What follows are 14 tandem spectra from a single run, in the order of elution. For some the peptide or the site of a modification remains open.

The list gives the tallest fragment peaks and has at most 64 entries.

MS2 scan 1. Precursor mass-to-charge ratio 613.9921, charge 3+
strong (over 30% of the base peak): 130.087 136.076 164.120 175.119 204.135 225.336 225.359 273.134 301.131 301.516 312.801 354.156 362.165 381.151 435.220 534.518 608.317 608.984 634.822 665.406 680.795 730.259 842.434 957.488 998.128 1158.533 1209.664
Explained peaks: no ion series assigned
Interpretation: none found

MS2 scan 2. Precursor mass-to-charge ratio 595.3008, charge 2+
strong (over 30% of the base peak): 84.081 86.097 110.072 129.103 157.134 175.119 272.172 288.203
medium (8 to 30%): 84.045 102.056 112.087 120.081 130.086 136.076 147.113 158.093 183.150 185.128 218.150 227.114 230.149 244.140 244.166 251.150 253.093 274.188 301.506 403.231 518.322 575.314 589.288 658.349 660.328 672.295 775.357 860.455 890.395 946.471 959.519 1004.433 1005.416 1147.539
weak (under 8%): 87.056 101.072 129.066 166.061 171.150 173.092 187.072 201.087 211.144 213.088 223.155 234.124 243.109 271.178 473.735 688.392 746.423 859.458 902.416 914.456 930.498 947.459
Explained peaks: 84.045: Imm-E-H2O, 86.097: Imm-L/I, 102.056: Imm-E, 112.087: Imm-R-NH3, 158.093: y1-NH3, 175.119: y1, 227.114: b2-NH3, 244.140: b2, 271.178: y2-NH3, 288.203: y2, 473.735: y8++, 672.295: b6, 946.471: y8
Interpretation: SRPSEDMVLR, 0.40

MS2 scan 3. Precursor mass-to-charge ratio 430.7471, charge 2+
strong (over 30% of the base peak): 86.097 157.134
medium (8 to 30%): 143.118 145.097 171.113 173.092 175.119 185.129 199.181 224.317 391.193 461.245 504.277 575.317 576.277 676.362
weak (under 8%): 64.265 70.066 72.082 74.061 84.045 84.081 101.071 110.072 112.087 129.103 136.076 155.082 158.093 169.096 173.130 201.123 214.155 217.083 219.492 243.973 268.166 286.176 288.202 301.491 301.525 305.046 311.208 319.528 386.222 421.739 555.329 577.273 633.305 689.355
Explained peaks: 74.061: Imm-T, 84.045: Imm-E-H2O, 86.097: Imm-L/I, 112.087: Imm-R-NH3, 145.097: internal TA-CO, 155.082: internal TA-H2O, 157.134: a2, 158.093: y1-NH3, 173.092: internal TA, 173.130: internal LS-CO, 175.119: y1, 185.129: b2, 201.123: internal LS, 217.083: internal SE, 268.166: b3-H2O, 286.176: b3, 386.222: y7-H2O++, 391.193: y3, 421.739: p-H2O++, 504.277: y4, 575.317: y5, 676.362: y6
Interpretation: ALTALSER, 0.90

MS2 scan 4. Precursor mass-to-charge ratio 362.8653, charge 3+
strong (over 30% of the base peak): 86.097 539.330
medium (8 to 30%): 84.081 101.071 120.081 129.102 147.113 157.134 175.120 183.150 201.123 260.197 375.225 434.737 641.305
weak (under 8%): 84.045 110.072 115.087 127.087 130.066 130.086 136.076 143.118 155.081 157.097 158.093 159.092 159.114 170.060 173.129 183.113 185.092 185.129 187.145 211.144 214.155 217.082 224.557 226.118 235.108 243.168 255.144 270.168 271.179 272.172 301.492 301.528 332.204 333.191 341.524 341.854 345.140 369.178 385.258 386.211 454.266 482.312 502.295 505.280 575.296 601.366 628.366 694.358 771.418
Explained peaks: no ion series assigned
Interpretation: no confident match

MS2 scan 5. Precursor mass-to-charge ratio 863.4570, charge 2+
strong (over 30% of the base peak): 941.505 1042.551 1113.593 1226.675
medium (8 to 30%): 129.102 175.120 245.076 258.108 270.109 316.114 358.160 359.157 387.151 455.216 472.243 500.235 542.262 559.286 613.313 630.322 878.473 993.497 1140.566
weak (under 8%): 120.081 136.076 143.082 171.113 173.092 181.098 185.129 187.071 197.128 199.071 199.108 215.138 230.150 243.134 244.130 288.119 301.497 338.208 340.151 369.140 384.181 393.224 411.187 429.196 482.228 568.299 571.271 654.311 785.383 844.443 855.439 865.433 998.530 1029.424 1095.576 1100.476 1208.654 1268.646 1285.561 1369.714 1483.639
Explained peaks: no ion series assigned
Interpretation: unidentified

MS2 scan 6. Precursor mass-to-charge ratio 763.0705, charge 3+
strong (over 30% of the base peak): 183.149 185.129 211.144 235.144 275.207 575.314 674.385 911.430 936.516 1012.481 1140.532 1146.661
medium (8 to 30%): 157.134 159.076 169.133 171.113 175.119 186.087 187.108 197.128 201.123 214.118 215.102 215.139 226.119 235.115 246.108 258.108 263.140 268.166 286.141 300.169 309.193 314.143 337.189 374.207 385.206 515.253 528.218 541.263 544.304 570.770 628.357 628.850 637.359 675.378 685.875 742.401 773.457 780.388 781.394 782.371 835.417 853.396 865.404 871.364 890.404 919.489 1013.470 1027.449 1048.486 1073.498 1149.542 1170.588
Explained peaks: no ion series assigned
Interpretation: no confident match

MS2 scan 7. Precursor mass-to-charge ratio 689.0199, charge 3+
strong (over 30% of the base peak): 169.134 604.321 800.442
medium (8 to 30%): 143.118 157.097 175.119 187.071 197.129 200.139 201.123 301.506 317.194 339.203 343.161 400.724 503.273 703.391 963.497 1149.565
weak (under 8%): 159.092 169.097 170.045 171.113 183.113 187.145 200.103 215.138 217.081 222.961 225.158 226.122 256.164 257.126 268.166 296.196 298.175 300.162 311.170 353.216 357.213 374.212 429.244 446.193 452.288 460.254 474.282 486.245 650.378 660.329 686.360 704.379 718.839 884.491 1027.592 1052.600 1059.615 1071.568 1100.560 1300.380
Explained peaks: no ion series assigned
Interpretation: not identified

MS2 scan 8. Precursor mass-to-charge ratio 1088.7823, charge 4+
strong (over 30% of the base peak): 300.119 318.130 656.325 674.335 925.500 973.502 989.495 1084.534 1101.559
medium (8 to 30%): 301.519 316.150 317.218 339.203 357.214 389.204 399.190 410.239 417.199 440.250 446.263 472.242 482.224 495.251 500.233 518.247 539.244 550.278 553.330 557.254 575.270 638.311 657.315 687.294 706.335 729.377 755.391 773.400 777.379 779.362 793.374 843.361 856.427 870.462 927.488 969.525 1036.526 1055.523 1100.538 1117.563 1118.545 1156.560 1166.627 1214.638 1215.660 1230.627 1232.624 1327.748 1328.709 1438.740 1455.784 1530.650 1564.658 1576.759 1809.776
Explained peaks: no ion series assigned
Interpretation: none found

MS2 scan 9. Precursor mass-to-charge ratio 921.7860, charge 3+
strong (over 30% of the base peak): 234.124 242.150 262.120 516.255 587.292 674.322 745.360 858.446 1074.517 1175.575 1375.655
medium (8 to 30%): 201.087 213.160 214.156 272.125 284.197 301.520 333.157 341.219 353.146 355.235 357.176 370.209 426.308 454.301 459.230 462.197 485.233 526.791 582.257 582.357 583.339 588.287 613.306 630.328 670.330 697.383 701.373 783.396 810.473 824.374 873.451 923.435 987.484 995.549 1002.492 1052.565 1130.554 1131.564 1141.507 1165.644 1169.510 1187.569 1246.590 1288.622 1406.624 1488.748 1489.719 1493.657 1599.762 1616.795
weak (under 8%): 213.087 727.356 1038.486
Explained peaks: no ion series assigned
Interpretation: none found

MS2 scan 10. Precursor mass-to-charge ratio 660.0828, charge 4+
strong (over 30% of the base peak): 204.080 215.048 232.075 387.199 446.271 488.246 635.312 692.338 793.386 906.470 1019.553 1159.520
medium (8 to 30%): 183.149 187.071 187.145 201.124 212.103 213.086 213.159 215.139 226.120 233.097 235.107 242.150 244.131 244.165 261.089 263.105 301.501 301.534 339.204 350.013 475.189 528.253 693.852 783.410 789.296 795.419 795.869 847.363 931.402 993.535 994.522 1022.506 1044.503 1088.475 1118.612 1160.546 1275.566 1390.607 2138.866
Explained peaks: no ion series assigned
Interpretation: none found

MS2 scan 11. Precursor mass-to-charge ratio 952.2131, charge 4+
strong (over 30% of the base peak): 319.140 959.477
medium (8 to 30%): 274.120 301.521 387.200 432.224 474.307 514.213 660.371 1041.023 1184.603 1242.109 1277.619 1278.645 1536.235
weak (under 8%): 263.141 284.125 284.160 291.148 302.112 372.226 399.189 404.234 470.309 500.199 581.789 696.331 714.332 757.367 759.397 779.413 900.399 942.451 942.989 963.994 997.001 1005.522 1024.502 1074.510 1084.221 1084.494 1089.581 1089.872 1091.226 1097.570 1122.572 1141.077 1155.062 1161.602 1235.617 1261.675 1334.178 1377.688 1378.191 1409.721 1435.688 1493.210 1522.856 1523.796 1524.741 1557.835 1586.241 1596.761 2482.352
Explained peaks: no ion series assigned
Interpretation: unassigned

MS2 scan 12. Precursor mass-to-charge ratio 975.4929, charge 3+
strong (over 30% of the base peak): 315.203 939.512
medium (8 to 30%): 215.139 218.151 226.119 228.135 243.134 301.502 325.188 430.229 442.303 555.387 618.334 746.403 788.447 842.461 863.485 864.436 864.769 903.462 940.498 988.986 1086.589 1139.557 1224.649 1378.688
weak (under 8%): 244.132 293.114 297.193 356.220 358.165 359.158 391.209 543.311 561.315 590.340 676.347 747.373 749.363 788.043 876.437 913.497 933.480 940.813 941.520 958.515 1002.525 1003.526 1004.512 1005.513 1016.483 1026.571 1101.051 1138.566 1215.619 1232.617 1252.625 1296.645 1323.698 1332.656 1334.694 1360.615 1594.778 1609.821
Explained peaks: no ion series assigned
Interpretation: no confident match
Part of the spectrum fits: ELLSEYEFPGDDLPVVK, charge 2, m/z 975.50; its peaks: 243.134: b2, 356.220: b3, 442.303: y4, 555.387: y5, 842.461: y8, 939.512: y9, 1086.589: y10, 1215.619: y11, 1378.688: y12

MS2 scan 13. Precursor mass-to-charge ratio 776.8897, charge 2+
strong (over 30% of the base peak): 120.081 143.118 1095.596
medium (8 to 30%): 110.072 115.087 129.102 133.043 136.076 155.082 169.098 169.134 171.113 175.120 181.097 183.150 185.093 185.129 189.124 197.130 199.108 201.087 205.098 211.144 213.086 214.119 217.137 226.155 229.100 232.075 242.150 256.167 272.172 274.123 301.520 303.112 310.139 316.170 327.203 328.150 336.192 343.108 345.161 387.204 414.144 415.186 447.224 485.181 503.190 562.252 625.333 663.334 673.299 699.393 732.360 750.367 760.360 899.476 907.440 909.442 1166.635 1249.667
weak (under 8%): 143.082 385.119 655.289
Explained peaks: no ion series assigned
Interpretation: none found
Part of the spectrum fits: AAMLAPVAEWLQPR, charge 2, m/z 776.92; its peaks: 143.082: b2, 175.120: y1, 272.172: y2, 274.123: b3, 387.204: b4, 699.393: y5, 899.476: y7, 1095.596: y9, 1166.635: y10

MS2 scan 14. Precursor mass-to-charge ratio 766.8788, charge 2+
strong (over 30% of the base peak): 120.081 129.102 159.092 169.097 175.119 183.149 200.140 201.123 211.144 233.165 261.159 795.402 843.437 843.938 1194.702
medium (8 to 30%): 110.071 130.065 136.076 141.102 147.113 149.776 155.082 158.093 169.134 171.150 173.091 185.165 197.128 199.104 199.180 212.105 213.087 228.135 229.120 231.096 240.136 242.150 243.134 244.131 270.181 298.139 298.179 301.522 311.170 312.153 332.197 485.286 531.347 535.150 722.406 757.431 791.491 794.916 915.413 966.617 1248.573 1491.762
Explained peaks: no ion series assigned
Interpretation: unknown

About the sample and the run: Sample source (organism): Streptomyces peucetius subsp. caesius. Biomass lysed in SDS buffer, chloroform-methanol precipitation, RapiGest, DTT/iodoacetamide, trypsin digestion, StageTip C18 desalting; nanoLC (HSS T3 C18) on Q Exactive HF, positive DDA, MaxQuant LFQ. Digestion: trypsin. Fragmentation by HCD; spectra measured on Q Exactive HF.